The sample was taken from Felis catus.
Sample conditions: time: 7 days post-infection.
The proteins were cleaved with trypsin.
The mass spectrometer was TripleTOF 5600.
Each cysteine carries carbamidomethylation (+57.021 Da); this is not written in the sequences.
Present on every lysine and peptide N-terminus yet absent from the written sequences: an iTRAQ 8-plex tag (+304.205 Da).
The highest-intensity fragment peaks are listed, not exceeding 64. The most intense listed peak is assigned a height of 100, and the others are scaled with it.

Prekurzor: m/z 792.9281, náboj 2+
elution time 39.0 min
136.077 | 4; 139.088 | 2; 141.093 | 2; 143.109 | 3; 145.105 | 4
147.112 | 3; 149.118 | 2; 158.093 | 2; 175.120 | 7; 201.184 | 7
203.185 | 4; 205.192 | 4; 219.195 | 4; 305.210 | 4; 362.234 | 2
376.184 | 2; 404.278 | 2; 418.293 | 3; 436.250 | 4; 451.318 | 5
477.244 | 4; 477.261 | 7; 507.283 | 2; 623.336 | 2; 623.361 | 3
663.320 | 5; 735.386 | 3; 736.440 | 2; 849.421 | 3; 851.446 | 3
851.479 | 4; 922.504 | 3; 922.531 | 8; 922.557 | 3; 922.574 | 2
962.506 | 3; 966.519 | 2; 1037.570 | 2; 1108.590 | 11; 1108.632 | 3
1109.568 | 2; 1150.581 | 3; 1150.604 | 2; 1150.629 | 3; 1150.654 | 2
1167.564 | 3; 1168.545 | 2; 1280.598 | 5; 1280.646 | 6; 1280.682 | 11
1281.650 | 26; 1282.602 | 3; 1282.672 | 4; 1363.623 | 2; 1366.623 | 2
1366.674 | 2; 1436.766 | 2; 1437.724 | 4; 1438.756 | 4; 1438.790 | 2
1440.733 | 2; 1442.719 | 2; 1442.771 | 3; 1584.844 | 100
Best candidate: GDADSVLSLTFR (prob. 99%)
Elemental formula: C62[13C]7H113N18[15N]O23 | Theoretical neutral mass: 1583.8462 Da | Intensity explained: 46% | Taxon: Felis catus | Measured neutral mass: 1583.842 Da | Stretches of unproven order: S5-V6, S8-F11
Peak identities:
y1 +R: 175.120
y5: 623.361
y6 +L: 736.440
y8 +SV: 922.531
y9 +D: 1037.570
y10 +A: 1108.590
b1 +G: 362.234
b2 +D: 477.261
b4 +AD: 663.320
b6 +SV: 849.421
b7 +L: 962.506
y1-NH3: 158.093
p: 1584.844
cleaved tag: 305.210